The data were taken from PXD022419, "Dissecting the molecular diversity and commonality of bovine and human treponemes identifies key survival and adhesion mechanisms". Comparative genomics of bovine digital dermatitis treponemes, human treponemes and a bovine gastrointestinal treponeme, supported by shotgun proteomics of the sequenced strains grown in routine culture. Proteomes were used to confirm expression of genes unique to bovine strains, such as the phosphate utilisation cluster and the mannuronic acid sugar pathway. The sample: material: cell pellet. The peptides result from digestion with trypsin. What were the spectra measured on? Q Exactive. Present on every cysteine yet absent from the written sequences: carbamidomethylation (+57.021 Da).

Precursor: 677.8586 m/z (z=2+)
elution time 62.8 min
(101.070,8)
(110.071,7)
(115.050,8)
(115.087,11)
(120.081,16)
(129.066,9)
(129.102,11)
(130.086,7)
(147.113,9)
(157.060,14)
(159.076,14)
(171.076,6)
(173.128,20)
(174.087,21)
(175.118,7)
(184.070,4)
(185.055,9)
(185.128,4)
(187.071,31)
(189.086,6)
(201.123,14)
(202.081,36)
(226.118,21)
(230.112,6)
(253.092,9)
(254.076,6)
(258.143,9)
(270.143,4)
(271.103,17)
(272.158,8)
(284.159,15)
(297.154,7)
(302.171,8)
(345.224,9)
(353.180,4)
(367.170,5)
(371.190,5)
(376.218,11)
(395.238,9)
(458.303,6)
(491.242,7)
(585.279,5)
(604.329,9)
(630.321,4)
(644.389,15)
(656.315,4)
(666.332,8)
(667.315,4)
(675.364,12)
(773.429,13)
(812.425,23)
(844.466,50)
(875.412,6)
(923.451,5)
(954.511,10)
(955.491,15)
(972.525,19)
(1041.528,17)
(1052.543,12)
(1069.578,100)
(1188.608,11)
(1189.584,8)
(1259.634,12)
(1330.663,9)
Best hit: DAVPQAEWIGLR
Est. probability: 99%
Chemical formula: C61H95N17O18
Monoisotopic mass: 1353.7041 Da
Precursor mass error: -1.1 ppm
Matched intensity: 40%
Bond coverage: 9 of 11
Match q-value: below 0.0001
Precursor neutral mass: 1353.703 Da
Order taken from the database: D1-A2, G10-L11
Annotated peaks:
* 101.070 = immonium Q
* 159.076 = a2
* 175.118 = y1
* 187.071 = b2
* 258.143 = a3
* 297.154 = internal PQA
* 345.224 = y3
* 458.303 = y4
* 644.389 = y5
* 773.429 = y6
* 844.466 = y7
* 954.511 = y8-H2O
* 955.491 = y8-NH3
* 972.525 = y8
* 1052.543 = y9-NH3
* 1069.578 = y9
Likely also present: NSSLTSLAAFTQHALDTQK (3+, m/z 678.35): y1 147.113, b2 202.081, y3 376.218, y4 491.242, y5 604.329, y6 675.364, y7 812.425, y9 1041.528, y11 1259.634